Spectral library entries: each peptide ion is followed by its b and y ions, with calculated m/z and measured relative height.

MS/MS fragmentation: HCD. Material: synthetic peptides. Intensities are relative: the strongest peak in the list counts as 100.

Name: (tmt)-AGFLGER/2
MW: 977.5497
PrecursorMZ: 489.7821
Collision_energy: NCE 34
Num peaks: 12
175.119 100 y1
301.207 15 b1
304.162 2 y2
358.229 11 b2
361.183 5 y3
474.267 6 y4
505.297 53 b3
618.381 33 b4
621.336 2 y5
675.403 32 b5
678.357 17 y6
804.445 46 b6

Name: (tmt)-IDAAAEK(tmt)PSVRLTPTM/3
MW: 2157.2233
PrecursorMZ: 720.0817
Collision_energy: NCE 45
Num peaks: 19
150.058 8 y1
251.106 27 y2
343.254 36 b1
348.159 19 y3
449.206 5 y4
458.281 100 b2
529.318 39 b3
579.350 45 b7²⁺
600.355 40 b4
627.877 2 b8²⁺
671.393 40 b5
679.905 5 y10²⁺
718.392 4 y6
720.927 10 b10²⁺
800.435 22 b6
815.463 8 y13²⁺
817.460 16 y7
904.492 4 y8
1001.545 24 y9

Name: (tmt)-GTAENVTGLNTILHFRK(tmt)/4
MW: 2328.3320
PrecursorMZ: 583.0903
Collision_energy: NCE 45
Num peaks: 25
287.192 7 b1
340.226 2 y3²⁺
376.276 19 y1
388.239 28 b2
408.756 6 y4²⁺
459.276 52 b3
465.298 10 y5²⁺
521.840 7 y6²⁺
532.377 2 y2
572.364 10 y7²⁺
588.319 79 b4
629.385 18 y8²⁺
679.445 5 y3
685.927 5 y9²⁺
702.362 100 b5
714.438 16 y10²⁺
764.962 11 y11²⁺
801.430 6 b6
816.504 8 y4
902.478 2 b7
929.588 9 y5
959.500 3 b8
1042.672 3 y6
1143.720 2 y7
1257.763 2 y8

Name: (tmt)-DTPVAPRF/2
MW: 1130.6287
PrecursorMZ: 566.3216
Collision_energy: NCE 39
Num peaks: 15
166.086 9 y1
322.187 3 y2
343.703 3 y6²⁺
345.197 100 b1
419.240 26 y3
446.245 74 b2
483.782 28 b7²⁺
490.277 12 y4
543.298 6 b3
589.346 4 y5
642.366 82 b4
686.398 44 y6
713.403 68 b5
787.446 81 y7
810.456 3 b6

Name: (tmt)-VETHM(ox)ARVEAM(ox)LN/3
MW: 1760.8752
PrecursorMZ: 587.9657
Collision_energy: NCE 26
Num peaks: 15
133.061 37 y1
246.145 20 y2
348.698 5 b4²⁺
393.180 2 y3
422.215 3 b5²⁺
458.281 5 b2
535.784 2 b7²⁺
559.329 5 b3
585.319 2 b8²⁺
649.840 7 b9²⁺
652.808 2 y11²⁺
685.358 18 b10²⁺
758.876 100 b11²⁺
815.418 48 b12²⁺
919.467 1 y8